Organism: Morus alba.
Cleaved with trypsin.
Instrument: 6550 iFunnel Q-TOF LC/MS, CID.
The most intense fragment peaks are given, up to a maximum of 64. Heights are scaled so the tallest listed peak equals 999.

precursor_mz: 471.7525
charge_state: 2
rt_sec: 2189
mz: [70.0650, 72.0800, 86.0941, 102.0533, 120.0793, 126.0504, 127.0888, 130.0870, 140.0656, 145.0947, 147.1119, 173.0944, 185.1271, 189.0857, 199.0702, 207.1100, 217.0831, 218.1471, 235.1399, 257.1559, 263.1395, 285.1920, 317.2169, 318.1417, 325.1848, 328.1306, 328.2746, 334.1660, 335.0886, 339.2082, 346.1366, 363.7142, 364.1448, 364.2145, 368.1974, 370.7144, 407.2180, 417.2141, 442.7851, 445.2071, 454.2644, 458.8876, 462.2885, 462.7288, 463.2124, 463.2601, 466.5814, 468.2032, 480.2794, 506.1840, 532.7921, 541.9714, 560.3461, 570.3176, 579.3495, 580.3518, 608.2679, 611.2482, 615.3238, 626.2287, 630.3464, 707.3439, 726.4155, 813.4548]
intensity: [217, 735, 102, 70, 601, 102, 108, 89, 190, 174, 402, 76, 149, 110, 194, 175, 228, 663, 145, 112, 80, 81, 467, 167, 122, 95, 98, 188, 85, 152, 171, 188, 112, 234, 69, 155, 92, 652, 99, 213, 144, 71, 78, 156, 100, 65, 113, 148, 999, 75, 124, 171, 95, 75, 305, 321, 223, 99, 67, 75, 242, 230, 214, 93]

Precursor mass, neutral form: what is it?
Computed: 941.490 Da. Method: (m/z − 1.00728) × 2.

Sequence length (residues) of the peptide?
8 residues in total.

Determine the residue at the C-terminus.
The residue is lysine (K).

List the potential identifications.
* ESFVYVAK (99%)

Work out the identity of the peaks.
imm V at 72.0800, a1 at 102.0533, imm F at 120.0793, y1-NH3 at 130.0870, y1 at 147.1119, a2 at 189.0857, b2-H2O at 199.0702, b2 at 217.0831, y2 at 218.1471, VY internal at 263.1395, y3 at 317.2169, b3-H2O at 346.1366, y6++ at 363.7142, b3 at 364.1448, b4-H2O at 445.2071, b4 at 463.2124, y4-NH3 at 463.2601, y4 at 480.2794, y5 at 579.3495, b5-H2O at 608.2679, b6-H2O at 707.3439, y6 at 726.4155, y7 at 813.4548

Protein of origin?
14-3-3-like protein D (L484_004812, W9RKB8, Morus notabilis), residues 6 to 13.

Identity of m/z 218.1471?
You are looking at y2 at m/z 218.1471, which corresponds to the last 2 residues (AK), charge 1+.

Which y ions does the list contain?
y1, y2, y3, y4, y5, y6 and y7.